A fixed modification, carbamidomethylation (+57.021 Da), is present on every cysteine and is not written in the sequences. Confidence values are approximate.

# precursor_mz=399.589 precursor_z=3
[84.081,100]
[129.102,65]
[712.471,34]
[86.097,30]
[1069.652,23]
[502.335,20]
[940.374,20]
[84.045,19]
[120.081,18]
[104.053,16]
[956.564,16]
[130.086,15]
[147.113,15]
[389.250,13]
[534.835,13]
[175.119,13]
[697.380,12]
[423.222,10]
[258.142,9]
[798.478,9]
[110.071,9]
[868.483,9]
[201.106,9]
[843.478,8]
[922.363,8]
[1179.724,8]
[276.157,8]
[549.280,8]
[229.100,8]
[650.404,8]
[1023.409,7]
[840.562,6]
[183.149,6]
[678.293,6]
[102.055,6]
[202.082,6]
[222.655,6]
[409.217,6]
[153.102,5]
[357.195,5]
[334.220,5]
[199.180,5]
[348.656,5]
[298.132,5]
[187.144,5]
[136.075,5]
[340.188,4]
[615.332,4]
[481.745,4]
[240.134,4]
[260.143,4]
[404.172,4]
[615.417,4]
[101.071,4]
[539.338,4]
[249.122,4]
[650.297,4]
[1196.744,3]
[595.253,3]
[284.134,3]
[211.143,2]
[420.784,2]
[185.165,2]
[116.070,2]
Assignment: KPMKPILITR
Confidence: 99%
Elemental formula: C55H101N15O12S
Theoretical neutral mass: 1195.7475 Da
Cleavages seen: 7 of 9
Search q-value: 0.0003
Protein match: Immunoglobulin-binding protein 1 (NEMVEDRAFT_v1g238312, A7RHJ2)
Protein positions: 235-244
Taxon: Nematostella vectensis
Order not fixed by the main ion series: P2-M3, I8-T9
What each peak is:
y1 175.119
y3 389.250
y4 502.335
y5 615.417
y6 712.471
y7 840.562
y7++ 420.784
y9++ 534.835
b3 357.195
imm. K-NH3 84.081
imm. L/I 86.097
imm. M 104.053

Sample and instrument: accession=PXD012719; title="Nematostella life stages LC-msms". Sample species: Nematostella vectensis. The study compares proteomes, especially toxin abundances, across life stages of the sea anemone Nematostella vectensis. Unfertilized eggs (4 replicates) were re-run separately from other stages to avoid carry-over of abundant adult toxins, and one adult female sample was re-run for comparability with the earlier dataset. Enzymatic digestion was performed using trypsin. The mass spectrometer was Q Exactive. The software merged each recognised isotope cluster into one peak at charge 1.